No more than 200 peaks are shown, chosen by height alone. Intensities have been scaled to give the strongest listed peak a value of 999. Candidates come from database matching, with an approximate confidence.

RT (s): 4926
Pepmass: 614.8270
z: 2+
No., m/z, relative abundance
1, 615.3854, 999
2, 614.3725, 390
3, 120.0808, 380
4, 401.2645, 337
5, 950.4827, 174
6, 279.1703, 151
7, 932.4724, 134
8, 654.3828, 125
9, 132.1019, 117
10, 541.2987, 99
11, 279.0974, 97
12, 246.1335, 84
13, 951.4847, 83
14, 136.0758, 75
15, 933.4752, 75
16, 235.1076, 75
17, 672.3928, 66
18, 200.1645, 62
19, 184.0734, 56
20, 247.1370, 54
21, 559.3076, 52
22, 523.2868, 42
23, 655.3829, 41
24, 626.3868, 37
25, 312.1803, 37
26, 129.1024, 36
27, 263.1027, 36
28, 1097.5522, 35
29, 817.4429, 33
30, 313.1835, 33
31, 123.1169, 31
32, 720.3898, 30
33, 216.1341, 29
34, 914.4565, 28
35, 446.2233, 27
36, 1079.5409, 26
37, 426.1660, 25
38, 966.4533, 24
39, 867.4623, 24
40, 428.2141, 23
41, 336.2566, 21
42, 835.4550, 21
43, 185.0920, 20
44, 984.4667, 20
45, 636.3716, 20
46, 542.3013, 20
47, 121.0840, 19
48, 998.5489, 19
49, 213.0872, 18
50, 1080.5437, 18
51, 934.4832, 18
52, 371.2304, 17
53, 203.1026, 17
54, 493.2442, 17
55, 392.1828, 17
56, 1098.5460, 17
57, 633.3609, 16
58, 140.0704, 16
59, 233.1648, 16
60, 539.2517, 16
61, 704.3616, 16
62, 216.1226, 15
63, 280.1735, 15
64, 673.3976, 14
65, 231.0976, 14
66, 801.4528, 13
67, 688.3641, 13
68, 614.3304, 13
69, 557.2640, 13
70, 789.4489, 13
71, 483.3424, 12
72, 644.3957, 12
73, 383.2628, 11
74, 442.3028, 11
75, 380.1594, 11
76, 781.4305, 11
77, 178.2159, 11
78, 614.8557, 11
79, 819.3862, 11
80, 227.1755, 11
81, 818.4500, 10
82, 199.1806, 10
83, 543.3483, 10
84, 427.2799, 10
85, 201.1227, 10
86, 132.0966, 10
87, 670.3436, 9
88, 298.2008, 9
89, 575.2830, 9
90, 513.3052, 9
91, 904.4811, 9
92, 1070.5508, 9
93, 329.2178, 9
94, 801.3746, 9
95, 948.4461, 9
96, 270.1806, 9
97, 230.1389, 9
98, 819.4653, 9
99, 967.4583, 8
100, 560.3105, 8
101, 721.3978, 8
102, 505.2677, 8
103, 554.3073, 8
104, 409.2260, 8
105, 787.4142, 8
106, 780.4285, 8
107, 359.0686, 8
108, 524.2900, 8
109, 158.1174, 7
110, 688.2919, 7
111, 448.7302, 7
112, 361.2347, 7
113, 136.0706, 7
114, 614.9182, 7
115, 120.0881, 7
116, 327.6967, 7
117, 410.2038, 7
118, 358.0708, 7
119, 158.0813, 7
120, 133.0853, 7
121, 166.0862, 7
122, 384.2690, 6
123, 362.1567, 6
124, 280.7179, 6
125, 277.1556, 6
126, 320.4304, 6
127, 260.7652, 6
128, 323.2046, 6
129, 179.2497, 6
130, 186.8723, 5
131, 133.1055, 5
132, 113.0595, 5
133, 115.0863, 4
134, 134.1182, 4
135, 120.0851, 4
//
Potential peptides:
* ETSKLIYDFI - firm
Formula: C58H89N11O18
Explained intensity: 44%
Neutral mass: 1227.639 Da
Residues whose order the peaks leave open: E1-T2, S3-K4
Peak annotations: 120.0808 is imm(F) | 121.0840 is imm(F) isotope | 132.1019 is y1 | 133.1055 is y1 isotope | 136.0758 is imm(Y) | 199.1806 is int(LI-CO) | 203.1026 is a2 | 213.0872 is b2-H2O | 216.1341 is int(SK) | 227.1755 is int(LI) | 231.0976 is b2 | 235.1076 is int(DF-CO) | 263.1027 is int(DF) | 277.1556 is int(IY) | 279.0974 is int(YD) | 279.1703 is y2 | 280.1735 is y2 isotope | 327.6967 is b6-H2O++ | 329.2178 is int(SKL) | 392.1828 is int(IYD) | 409.2260 is b7-H2O++ | 426.1660 is int(YDF) | 428.2141 is b4-H2O | 442.3028 is int(SKLI) | 446.2233 is b4 | 505.2677 is int(LIYD) | 539.2517 is y4-H2O | 541.2987 is b5-H2O | 542.3013 is b5-H2O isotope | 557.2640 is y4 | 559.3076 is b5 | 560.3105 is b5 isotope | 644.3957 is a6 | 654.3828 is b6-H2O | 655.3829 is b6-H2O isotope | 670.3436 is y5 | 672.3928 is b6 | 673.3976 is b6 isotope | 817.4429 is b7-H2O | 818.4500 is b7-H2O isotope | 835.4550 is b7 | 932.4724 is b8-H2O | 933.4752 is b8-H2O isotope | 934.4832 is b8-H2O 2nd isotope | 950.4827 is b8 | 951.4847 is b8 isotope | 998.5489 is y8 | 1079.5409 is b9-H2O | 1080.5437 is b9-H2O isotope | 1097.5522 is b9 | 1098.5460 is b9 isotope

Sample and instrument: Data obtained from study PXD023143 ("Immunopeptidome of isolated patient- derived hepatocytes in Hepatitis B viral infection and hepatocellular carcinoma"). The biological source of the sample is Homo sapiens. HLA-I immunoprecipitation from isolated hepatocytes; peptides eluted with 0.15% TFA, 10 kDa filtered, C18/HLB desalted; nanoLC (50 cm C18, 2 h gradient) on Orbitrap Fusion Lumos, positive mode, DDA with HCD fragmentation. Sample conditions: extract: HLA-I bound peptides (immunoprecipitation). No digest: the peptides were measured without adding a protease. Note that the data were acquired on Orbitrap Fusion Lumos with HCD fragmentation.